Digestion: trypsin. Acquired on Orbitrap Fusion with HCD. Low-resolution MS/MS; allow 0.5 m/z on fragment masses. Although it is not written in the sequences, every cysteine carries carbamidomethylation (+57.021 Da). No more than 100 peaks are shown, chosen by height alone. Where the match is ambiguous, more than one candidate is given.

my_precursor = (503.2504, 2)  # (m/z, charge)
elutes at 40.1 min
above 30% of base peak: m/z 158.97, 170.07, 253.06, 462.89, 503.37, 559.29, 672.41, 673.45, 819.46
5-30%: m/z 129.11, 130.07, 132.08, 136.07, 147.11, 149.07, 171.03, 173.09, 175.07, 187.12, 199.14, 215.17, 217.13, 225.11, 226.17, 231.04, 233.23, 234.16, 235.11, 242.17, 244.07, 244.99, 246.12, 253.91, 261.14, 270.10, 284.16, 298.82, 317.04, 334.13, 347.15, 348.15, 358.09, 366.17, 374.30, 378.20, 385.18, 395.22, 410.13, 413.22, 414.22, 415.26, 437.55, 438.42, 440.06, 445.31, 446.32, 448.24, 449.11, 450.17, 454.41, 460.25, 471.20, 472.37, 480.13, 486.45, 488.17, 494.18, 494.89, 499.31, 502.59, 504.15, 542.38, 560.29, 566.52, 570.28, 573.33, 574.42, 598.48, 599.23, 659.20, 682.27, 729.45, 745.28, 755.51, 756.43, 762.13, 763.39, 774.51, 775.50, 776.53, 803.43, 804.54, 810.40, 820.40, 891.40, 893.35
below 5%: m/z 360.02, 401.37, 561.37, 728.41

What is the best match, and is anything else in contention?
1. WM(ox)INAQAR (0.99)

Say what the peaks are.
| m/z | ion |
|---|---|
| 672.41 | y6 |
| 559.29 | y5 |
| 673.45 | y6 13C |
| 819.46 | y7 |
| 334.13 | b2 |
| 560.29 | y5 13C |
| 445.31 | y4 |
| 820.40 | y7 13C |
| 175.07 | y1 |
| 374.30 | y3 |
| 542.38 | y5-NH3 |
| 446.32 | y4 13C |
| 803.43 | a7 |

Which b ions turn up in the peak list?
b2.